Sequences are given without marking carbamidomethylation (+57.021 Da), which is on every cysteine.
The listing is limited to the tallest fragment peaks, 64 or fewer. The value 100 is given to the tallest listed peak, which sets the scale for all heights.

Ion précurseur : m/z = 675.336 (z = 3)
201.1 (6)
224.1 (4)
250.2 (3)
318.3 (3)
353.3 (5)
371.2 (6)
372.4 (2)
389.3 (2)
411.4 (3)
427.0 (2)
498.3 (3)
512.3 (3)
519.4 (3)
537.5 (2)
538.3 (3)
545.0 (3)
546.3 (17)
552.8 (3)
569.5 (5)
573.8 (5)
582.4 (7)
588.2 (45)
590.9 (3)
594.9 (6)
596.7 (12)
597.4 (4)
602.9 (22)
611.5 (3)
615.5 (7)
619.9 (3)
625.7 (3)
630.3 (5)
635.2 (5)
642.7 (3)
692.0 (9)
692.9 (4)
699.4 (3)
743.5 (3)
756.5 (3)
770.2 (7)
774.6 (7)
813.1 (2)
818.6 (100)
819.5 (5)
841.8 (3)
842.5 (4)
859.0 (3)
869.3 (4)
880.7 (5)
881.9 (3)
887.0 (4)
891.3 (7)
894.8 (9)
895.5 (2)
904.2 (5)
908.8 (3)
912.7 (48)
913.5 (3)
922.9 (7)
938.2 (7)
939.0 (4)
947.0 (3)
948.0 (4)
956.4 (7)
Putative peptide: LSSTPGVISAFSTM(ox)MSVHR
Chance of being right: 55%
Close rivals: LSSTPGVISAFSTMM(ox)SVHR - 40%
The fragments leave the site open.
Precursor neutral mass: 2022.986 Da
Labelled peaks, assuming the first: 498.3 y4+ | 692.0 y12++ | 818.6 y15++ | 546.3 y15+++ | 912.7 y17++ | 201.1 b2+ | 389.3 b4+ | 842.5 b9+ | 913.5 b10+ | 602.9 y17-H2O+++

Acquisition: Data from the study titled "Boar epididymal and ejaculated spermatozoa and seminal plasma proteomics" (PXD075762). Biological source: Sus scrofa domesticus. Sample conditions: strain: Pietrain; material: epididymal spermatozoa; health: mature fertile; fraction: gel band 14; extract: SDS extraction, SDS-PAGE in-gel tryptic digest. enzyme=trypsin. The mass spectrometer used was LTQ Orbitrap Velos, with CID as the fragmentation method. Fragment m/z values are accurate only to about 0.5.